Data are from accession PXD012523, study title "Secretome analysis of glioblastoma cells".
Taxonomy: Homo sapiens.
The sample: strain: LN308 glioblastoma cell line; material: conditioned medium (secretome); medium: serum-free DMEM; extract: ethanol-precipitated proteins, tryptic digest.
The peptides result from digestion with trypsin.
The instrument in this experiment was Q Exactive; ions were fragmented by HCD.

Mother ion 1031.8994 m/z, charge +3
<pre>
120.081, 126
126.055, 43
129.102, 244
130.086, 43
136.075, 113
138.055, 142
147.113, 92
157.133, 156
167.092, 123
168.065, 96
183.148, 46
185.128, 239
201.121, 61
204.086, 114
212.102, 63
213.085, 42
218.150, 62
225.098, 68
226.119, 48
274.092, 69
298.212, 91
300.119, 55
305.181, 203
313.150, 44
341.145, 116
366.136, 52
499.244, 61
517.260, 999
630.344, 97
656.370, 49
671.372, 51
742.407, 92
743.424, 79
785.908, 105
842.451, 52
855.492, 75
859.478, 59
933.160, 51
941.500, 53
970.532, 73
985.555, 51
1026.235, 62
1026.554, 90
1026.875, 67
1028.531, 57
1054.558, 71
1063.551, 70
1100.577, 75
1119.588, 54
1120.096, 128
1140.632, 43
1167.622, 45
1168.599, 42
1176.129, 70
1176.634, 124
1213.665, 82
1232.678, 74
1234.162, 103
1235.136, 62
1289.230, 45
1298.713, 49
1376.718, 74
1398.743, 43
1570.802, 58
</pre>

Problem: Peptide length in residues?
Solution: The peptide has 28 residues.

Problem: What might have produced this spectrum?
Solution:
1. AIISNKDILATNGVIH[Carbamidomethyl]YIDELLIPDSAK, probability 90%

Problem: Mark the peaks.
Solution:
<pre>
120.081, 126 unassigned
126.055, 43 unassigned
129.102, 244 y_1-H2O
130.086, 43 y_1-NH3
136.075, 113 imm. Y
138.055, 142 unassigned
147.113, 92 y_1
157.133, 156 a_2
167.092, 123 unassigned
168.065, 96 unassigned
183.148, 46 unassigned
185.128, 239 b_2
201.121, 61 y_2-NH3
204.086, 114 unassigned
212.102, 63 unassigned
213.085, 42 internal-PD
218.150, 62 y_2
225.098, 68 unassigned
226.119, 48 unassigned
274.092, 69 unassigned
298.212, 91 b_3
300.119, 55 internal-PDS
305.181, 203 y_3
313.150, 44 unassigned
341.145, 116 unassigned
366.136, 52 unassigned
499.244, 61 y_5-H2O
517.260, 999 y_5
630.344, 97 y_6
656.370, 49 b_13(2+)
671.372, 51 unassigned
742.407, 92 b_7
743.424, 79 y_7
785.908, 105 y_13(2+)
842.451, 52 y_14(2+)
855.492, 75 b_8
859.478, 59 b_16(2+)
933.160, 51 unassigned
941.500, 53 unassigned
970.532, 73 unassigned
985.555, 51 y_9
1026.235, 62 unassigned
1026.554, 90 unassigned
1026.875, 67 unassigned
1028.531, 57 unassigned
1054.558, 71 y_19-H2O(2+)
1063.551, 70 y_19(2+)
1100.577, 75 y_10
1119.588, 54 b_20(2+)
1120.096, 128 y_20(2+)
1140.632, 43 unassigned
1167.622, 45 b_21-NH3(2+)
1168.599, 42 unassigned
1176.129, 70 b_21(2+)
1176.634, 124 y_21(2+)
1213.665, 82 y_11
1232.678, 74 b_22(2+)
1234.162, 103 y_22(2+)
1235.136, 62 unassigned
1289.230, 45 unassigned
1298.713, 49 unassigned
1376.718, 74 y_12
1398.743, 43 y_25(2+)
1570.802, 58 y_13
</pre>

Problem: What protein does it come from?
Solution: Transforming growth factor-beta-induced protein ig-h3 (TGFBI, Q15582), residues 350 to 377.

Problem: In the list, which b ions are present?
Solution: b2, b3, b7, b8, b13, b16, b20, b21 and b22.

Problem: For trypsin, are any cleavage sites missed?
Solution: Missed cleavage count: 1; located after K6.